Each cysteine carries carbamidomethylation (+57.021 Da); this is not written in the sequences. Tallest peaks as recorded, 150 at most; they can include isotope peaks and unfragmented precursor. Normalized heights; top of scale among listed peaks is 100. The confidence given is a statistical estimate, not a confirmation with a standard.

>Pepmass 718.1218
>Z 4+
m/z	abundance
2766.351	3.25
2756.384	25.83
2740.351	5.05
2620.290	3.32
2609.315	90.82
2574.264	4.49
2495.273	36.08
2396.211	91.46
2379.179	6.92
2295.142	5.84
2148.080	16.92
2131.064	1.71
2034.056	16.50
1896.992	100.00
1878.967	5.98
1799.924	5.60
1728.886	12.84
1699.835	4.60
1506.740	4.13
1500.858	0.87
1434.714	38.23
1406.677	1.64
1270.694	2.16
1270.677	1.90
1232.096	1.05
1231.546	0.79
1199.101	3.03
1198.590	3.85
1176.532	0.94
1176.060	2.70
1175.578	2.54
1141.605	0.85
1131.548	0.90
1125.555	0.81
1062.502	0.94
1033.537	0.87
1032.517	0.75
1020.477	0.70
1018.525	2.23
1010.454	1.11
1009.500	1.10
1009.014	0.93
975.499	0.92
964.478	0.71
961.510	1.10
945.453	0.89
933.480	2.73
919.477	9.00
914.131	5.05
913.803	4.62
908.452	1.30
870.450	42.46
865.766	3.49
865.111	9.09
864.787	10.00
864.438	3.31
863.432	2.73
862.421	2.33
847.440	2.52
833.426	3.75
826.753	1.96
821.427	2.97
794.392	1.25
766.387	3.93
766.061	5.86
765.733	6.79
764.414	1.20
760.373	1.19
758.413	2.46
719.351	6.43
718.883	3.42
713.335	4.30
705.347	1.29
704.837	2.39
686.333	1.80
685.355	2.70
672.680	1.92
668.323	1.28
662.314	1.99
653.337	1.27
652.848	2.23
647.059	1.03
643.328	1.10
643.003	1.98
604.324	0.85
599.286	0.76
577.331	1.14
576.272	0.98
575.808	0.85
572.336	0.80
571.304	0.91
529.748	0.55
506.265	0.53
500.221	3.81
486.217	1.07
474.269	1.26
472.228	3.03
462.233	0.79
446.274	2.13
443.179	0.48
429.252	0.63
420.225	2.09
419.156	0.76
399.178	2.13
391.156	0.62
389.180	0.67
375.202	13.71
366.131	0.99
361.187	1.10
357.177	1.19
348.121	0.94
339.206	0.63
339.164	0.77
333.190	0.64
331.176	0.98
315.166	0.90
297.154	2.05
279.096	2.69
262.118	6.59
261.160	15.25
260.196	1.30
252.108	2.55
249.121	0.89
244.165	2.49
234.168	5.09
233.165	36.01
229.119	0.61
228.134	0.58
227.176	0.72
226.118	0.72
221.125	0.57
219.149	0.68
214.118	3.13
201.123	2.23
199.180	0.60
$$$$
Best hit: LFNVTFNHPASNSAVENIRPQLCIK
Estimated probability: 99%
Elemental formula: C127H201N37O37S
Theoretical neutral mass: 2868.4705 Da
Precursor error: -4.3 ppm
Matched intensity: 74%
Cleavages seen: 17 of 24
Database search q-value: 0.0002
Fragment assignments: 201.123 internal-VT | 214.118 internal-NV | 226.118 internal-PQ | 228.134 internal-NI | 229.119 internal-VE | 233.165 a2 | 234.168 a2 M+1 | 249.121 internal-TF | 252.108 internal-NH | 260.196 y2 | 261.160 b2 | 262.118 internal-FN | 297.154 internal-NVT-18 | 315.166 internal-NVT | 339.164 internal-ENI-18 | 357.177 internal-ENI | 361.187 internal-FNV | 375.202 b3 | 399.178 internal-FNH | 420.225 y3 | 446.274 a4 | 462.233 internal-FNVT | 474.269 b4 | 500.221 internal-TFNH | 705.347 b6-17 | 758.413 y6 | 764.414 y13(2+) | 765.733 y20(3+) | 766.061 y20(3+) M+1 | 821.427 y14(2+) | 870.450 y23(3+) | 908.452 b24(3+) | 919.477 y24(3+) | 1009.014 y18-17(2+) | 1198.590 y21(2+) | 1199.101 y21(2+) M+1 | 1270.694 y10 | 1728.886 y15 | 1799.924 y16 | 1878.967 y17-18 | 1896.992 y17 | 2034.056 y18 | 2131.064 y19-17 | 2148.080 y19 | 2295.142 y20 | 2379.179 y21-17 | 2396.211 y21 | 2495.273 y22 | 2609.315 y23 | 2756.384 y24

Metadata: Taxonomy: Arabidopsis thaliana. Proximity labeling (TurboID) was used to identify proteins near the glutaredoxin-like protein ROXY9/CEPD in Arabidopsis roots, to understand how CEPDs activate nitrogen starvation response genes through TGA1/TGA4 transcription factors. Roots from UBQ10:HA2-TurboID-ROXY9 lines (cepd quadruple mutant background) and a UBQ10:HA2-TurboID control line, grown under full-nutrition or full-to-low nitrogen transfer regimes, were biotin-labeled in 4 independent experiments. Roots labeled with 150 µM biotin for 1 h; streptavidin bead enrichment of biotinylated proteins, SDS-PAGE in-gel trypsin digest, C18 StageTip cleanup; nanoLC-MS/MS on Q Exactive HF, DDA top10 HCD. The proteins underwent trypsin digestion. Note that the instrument was Q Exactive HF. Processing: isotope clusters collapsed and converted to charge 1; other peaks left as measured.